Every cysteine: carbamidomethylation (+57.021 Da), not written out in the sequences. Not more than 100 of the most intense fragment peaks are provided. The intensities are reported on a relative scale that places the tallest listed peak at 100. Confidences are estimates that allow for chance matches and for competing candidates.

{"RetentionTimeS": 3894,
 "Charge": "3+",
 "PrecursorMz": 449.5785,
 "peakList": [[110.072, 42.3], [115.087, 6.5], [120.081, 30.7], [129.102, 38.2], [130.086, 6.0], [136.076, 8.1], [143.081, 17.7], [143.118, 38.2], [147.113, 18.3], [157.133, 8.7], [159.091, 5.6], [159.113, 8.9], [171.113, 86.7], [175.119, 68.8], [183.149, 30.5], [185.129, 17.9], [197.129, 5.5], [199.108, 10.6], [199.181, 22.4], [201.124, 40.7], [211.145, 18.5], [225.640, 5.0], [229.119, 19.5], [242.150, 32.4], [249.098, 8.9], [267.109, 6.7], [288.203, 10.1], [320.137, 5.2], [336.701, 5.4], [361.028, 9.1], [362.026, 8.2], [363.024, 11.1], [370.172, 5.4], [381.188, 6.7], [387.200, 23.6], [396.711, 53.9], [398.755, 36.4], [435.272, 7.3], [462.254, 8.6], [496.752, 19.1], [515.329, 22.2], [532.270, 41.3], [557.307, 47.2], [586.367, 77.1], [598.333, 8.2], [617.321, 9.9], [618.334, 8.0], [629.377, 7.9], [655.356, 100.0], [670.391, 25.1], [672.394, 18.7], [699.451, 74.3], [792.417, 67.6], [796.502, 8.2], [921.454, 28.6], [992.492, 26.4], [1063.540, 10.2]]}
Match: LGLAAEHGYFLR, leaning, 80% or LGIAAEHGYFIR, doubtful, 10% or LGIAAEHGYFLR, doubtful, 10%
These differ only by I and L, which have the same mass.
Measured neutral mass: 1345.714 Da
Annotated peaks (best match):
m/z 655.356: y5+
m/z 171.113: b2+
m/z 175.119: y1+
m/z 792.417: y6+
m/z 396.711: y6++
m/z 110.072: immonium H
m/z 532.270: y9++
m/z 143.118: a2+
m/z 242.150: int GLA
m/z 120.081: immonium F
m/z 921.454: y7+
m/z 992.492: y8+
m/z 496.752: y8++
m/z 185.129: int LA
m/z 143.081: int AA
m/z 1063.540: y9+
m/z 288.203: y2+
m/z 617.321: y11++
m/z 249.098: int EH-H2O
m/z 157.133: int LA-CO
m/z 598.333: y4+
m/z 136.076: immonium Y
m/z 435.272: y3+
m/z 267.109: int EH
m/z 115.087: int AA-CO

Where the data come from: The material is from Solanum lycopersicum. Experimental condition: strain: Micro-Tom; material: stamens from 10 mm floral buds. Digestion protease: trypsin. MS/MS acquired on Q Exactive.